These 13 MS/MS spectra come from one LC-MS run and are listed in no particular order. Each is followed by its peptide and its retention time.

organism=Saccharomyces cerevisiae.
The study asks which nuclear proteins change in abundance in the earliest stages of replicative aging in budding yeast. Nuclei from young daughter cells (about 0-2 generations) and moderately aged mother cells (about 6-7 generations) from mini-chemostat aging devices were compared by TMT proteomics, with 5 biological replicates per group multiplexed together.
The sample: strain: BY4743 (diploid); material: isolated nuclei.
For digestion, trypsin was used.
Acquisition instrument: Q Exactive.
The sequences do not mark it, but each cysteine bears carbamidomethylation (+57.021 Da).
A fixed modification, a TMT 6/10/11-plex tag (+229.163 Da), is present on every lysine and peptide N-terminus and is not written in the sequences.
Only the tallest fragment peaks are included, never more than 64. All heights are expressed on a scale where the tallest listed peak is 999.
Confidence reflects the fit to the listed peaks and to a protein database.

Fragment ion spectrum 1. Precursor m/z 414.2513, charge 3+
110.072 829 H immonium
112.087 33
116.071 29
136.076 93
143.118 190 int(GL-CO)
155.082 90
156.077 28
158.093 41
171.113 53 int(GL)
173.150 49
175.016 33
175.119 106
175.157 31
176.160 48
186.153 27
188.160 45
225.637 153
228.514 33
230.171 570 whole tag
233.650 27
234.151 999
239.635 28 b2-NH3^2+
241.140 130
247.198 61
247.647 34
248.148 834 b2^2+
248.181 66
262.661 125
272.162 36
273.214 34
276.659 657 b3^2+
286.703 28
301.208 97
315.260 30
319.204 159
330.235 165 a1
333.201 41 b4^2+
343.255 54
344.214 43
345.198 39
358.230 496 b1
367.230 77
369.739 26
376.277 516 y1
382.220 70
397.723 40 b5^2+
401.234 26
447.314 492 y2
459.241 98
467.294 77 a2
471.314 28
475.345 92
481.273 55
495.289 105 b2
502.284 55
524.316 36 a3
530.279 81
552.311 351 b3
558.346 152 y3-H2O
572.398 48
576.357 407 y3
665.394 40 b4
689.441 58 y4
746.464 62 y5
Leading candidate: QHGLEAK
Conf.: 0.99
Recorded at 37.4 min

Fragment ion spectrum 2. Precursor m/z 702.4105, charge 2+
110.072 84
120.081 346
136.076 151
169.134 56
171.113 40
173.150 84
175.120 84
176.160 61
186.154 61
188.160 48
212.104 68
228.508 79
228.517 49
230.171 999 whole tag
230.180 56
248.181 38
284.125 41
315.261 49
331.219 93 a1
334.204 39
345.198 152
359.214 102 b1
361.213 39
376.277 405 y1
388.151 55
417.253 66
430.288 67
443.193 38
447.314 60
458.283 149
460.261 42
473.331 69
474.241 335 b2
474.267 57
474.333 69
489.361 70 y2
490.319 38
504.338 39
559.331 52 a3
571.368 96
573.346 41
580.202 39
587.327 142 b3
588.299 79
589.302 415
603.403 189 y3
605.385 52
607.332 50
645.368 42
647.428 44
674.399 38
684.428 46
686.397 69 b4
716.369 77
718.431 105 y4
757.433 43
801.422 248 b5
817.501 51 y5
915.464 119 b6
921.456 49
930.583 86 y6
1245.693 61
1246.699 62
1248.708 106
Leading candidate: EDLVDNLK
Conf.: 0.99
Recorded at 104.7 min

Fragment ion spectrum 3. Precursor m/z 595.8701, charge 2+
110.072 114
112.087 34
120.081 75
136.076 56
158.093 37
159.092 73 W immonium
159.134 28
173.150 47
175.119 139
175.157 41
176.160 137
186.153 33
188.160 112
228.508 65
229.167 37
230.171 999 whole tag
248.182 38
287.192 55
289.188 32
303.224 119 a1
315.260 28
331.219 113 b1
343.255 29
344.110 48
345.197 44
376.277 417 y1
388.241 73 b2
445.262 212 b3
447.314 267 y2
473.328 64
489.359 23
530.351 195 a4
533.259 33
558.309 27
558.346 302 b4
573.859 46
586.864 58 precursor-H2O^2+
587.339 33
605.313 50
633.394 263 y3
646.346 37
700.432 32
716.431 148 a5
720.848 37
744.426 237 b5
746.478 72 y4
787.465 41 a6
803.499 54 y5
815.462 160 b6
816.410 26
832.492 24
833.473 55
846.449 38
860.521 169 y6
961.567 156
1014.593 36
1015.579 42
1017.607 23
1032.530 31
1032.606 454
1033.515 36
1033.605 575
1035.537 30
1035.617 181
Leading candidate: TGGLWAK
Conf.: 0.99
Recorded at 78.1 min

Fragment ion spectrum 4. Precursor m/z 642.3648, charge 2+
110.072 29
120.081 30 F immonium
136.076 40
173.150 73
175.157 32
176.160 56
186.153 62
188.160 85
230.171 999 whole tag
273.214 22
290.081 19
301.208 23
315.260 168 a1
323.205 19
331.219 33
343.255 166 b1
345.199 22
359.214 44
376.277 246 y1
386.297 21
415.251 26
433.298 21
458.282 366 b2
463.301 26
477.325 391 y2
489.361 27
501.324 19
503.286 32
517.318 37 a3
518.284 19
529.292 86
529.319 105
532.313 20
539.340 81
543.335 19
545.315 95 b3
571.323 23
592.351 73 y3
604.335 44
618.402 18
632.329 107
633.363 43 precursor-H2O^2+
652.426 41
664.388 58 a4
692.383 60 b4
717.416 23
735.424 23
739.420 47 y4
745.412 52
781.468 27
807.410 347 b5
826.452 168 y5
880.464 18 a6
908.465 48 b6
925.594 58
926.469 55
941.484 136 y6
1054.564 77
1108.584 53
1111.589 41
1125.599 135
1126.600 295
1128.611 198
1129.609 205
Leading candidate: LDSFDTK
Conf.: 0.99
Recorded at 81.7 min

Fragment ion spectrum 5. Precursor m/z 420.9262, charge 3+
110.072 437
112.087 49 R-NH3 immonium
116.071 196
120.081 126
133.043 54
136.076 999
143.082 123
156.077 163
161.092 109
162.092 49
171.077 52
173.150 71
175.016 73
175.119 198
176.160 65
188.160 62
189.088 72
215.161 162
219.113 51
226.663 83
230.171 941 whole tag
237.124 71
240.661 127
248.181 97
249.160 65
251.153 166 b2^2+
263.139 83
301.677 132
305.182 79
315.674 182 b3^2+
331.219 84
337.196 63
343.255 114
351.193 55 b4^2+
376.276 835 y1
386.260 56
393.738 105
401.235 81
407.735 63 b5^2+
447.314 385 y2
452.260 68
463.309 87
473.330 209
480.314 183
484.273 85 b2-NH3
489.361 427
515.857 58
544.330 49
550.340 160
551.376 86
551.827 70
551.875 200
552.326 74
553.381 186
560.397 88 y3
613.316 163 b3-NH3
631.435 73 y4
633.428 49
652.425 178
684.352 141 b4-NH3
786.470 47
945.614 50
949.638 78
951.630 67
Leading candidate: RDEALAK
Conf.: 0.99
Recorded at 42.5 min

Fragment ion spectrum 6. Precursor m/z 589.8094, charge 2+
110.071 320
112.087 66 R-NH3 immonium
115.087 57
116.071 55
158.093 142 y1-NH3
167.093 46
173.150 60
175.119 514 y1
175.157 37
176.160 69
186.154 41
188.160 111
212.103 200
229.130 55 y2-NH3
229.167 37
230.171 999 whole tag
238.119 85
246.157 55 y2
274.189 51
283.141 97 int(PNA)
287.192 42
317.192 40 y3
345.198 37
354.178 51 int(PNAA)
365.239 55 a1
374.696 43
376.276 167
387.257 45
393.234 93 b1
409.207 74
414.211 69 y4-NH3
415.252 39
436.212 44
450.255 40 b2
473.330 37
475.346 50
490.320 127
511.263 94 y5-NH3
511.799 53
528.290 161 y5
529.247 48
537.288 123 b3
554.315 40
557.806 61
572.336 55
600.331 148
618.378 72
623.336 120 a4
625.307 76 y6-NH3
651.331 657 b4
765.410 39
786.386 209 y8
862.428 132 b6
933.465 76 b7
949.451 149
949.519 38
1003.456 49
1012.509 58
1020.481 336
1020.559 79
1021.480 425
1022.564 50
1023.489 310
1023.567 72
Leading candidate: YGSNPNAAR
Conf.: 0.99
Recorded at 33.0 min

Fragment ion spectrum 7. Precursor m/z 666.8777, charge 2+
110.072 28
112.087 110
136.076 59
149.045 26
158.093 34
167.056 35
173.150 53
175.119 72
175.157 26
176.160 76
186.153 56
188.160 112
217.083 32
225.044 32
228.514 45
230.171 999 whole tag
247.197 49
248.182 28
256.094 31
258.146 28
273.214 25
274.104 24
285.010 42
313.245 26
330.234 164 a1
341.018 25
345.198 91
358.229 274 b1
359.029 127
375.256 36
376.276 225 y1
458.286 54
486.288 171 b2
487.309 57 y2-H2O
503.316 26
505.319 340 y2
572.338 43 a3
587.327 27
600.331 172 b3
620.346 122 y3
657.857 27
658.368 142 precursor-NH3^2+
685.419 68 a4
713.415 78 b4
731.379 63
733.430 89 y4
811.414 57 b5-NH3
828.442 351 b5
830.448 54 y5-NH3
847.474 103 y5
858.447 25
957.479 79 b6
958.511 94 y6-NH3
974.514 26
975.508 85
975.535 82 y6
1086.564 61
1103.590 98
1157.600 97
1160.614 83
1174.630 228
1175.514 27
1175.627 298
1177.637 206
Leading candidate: QQNLDEK
Conf.: 0.99
Recorded at 48.2 min

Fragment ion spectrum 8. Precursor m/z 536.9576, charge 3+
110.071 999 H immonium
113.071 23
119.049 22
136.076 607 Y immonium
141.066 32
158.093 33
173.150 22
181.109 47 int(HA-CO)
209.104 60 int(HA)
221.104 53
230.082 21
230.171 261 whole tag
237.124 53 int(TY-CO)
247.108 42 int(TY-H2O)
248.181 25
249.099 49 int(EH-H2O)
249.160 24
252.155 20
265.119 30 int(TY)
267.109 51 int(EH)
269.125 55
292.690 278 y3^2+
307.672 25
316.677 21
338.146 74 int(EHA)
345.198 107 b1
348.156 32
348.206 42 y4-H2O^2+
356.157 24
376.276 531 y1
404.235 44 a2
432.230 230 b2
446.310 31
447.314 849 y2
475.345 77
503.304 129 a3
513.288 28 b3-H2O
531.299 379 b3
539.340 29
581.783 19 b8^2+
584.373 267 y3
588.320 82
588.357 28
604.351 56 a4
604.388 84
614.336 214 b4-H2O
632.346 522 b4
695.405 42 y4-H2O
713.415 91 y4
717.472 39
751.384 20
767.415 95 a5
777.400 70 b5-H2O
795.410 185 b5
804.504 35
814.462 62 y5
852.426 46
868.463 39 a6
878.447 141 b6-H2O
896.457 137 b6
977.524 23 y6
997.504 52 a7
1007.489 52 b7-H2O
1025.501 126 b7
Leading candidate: DSVTYTEHAK
Conf.: 0.99
Recorded at 49.5 min

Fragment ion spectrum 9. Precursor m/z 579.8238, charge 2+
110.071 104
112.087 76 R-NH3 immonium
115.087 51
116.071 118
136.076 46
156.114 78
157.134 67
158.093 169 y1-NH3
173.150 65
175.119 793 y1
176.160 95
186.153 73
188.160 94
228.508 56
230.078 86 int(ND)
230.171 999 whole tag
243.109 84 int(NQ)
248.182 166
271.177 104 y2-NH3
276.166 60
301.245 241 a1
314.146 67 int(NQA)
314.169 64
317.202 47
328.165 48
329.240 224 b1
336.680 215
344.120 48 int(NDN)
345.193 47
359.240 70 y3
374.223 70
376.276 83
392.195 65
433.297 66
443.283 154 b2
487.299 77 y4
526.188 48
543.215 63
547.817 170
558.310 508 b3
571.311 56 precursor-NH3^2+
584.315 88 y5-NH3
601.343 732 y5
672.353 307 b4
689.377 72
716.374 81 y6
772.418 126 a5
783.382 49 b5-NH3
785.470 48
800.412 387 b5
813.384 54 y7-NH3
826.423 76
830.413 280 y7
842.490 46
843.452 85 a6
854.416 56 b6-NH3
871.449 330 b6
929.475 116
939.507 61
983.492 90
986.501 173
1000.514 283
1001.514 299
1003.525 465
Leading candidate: VNDNQAIR
Conf.: 0.99
Recorded at 41.6 min

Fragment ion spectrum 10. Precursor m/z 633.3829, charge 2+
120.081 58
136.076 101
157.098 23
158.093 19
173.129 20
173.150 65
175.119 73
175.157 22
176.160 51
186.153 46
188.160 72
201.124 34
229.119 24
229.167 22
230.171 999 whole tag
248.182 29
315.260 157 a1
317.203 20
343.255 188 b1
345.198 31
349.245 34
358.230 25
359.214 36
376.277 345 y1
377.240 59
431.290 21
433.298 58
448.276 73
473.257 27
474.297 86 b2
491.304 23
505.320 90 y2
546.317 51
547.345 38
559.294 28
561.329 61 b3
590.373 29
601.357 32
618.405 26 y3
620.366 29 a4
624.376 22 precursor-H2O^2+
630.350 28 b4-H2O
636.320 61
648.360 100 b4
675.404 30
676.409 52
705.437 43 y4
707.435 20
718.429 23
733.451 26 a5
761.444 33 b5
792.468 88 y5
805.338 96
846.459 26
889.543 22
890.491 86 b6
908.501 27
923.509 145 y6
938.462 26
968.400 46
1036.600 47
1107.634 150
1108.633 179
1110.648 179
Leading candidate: IMSSIEK
Conf.: 0.99
Recorded at 81.0 min

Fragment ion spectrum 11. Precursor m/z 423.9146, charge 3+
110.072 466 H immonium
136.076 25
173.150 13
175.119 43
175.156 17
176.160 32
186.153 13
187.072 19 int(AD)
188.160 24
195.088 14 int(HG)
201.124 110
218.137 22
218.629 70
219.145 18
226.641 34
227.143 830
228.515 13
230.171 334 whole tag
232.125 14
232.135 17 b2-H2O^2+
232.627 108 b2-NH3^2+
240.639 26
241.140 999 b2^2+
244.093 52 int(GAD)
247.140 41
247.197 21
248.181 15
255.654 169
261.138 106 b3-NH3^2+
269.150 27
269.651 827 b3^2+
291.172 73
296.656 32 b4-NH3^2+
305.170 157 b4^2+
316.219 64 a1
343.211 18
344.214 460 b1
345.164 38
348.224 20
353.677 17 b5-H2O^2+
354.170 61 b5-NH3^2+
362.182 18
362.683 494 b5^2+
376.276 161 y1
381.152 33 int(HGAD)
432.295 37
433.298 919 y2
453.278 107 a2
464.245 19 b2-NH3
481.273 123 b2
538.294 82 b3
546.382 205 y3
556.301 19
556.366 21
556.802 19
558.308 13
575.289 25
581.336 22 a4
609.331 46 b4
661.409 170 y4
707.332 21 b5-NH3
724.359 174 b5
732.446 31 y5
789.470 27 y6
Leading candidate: NHGADIGK
Conf.: 0.99
Recorded at 37.6 min

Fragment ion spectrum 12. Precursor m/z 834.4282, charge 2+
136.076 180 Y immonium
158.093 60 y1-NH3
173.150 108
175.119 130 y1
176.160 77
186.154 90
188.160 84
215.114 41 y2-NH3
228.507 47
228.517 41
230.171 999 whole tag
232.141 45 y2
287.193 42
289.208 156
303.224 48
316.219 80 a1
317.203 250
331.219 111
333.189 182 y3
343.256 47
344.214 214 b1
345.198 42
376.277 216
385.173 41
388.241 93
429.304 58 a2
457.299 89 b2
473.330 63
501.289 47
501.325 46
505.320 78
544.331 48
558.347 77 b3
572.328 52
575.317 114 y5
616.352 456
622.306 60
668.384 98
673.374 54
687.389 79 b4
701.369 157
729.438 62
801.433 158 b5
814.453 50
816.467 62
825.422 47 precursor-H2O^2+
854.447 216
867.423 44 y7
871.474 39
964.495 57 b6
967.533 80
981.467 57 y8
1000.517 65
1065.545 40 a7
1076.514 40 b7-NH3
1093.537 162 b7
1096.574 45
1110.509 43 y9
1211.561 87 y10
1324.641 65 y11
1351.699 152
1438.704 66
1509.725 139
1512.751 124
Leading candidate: NLTENYEIETGR
Conf.: 0.99
Recorded at 75.0 min

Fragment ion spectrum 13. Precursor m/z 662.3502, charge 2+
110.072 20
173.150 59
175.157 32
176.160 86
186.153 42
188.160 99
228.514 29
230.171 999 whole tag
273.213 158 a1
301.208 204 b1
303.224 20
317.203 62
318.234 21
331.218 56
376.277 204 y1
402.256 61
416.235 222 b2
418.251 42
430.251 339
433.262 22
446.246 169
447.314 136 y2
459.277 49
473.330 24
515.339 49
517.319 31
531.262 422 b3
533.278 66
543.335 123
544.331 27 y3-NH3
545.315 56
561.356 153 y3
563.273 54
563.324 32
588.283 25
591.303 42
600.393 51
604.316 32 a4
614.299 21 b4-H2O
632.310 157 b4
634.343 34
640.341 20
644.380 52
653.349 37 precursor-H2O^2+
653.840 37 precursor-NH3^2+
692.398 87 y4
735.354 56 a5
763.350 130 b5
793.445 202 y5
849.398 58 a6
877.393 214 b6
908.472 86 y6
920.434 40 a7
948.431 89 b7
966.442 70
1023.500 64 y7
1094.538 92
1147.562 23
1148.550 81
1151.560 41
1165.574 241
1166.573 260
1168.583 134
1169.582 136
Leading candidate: ADDTMNAK
Conf.: 0.99
Recorded at 50.4 min